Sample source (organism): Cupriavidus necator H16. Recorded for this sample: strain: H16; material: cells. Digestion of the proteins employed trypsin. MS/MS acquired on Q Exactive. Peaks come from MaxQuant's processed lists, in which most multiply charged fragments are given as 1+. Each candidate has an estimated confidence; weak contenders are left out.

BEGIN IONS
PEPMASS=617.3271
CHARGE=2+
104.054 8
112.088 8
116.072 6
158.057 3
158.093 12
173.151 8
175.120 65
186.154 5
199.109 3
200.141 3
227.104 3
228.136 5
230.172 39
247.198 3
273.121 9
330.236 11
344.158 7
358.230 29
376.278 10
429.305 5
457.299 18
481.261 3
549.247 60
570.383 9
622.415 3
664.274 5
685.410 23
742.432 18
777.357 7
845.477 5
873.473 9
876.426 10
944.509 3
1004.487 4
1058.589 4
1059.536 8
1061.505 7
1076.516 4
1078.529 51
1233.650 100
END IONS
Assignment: [+229.1629]-QVIDGMADR (confidence 99%)
Modifications: a TMT 6/10/11-plex tag on the N-terminus
Elemental formula: C48[13C]4H89N14[15N]O17S
Theoretical neutral mass: 1232.6386 Da
Precursor mass error: +0.8 ppm
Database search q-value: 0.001
Species: Cupriavidus necator
Measured neutral mass: 1232.640 Da
Residues the ladder does not order: none
Annotation: 175.120 = y1, 549.247 = y5, 664.274 = y6, 777.357 = y7, 876.426 = y8, 358.230 = b1, 457.299 = b2, 570.383 = b3, 685.410 = b4, 742.432 = b5, 873.473 = b6, 944.509 = b7, 1059.536 = b8, 158.093 = y1-NH3, 273.121 = y2-NH3, 344.158 = y3-NH3, 330.236 = a1, 429.305 = a2, 845.477 = a6, 1233.650 = prec, 104.054 = Imm-M, 112.088 = Imm-R-NH3, 230.172 = cleaved tag